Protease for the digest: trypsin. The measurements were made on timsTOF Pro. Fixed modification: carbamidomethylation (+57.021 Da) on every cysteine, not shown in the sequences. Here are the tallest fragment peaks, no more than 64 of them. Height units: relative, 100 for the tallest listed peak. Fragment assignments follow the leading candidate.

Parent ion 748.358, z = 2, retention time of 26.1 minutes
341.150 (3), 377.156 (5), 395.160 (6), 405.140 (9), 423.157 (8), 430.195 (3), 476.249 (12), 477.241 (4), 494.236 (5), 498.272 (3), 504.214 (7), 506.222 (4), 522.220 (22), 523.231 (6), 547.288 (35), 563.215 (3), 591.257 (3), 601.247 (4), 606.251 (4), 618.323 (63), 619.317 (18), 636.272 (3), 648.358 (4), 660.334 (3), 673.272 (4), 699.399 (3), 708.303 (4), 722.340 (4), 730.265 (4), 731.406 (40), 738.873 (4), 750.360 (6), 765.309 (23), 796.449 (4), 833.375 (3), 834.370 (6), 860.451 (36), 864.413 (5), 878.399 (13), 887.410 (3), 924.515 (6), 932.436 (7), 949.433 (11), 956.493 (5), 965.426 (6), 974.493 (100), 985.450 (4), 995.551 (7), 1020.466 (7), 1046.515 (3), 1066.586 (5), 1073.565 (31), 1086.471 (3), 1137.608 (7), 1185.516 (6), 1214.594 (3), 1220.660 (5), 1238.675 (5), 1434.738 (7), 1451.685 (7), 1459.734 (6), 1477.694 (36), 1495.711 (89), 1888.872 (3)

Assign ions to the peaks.
476.249 [y4]; 547.288 [y5]; 618.323 [y6]; 731.406 [y7]; 860.451 [y8]; 974.493 [y9]; 1073.565 [y10]; 423.157 [b4]; 522.220 [b5]; 636.272 [b6]; 765.309 [b7]; 878.399 [b8]; 949.433 [b9]; 1020.466 [b10]; 956.493 [y9-H2O]; 405.140 [b4-H2O]; 504.214 [b5-H2O]; 395.160 [a4]; 1495.711 [precursor]

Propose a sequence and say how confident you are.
{"GDSYVNEIAATAER": 0.99}

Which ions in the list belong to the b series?
b4, b5, b6, b7, b8, b9 and b10.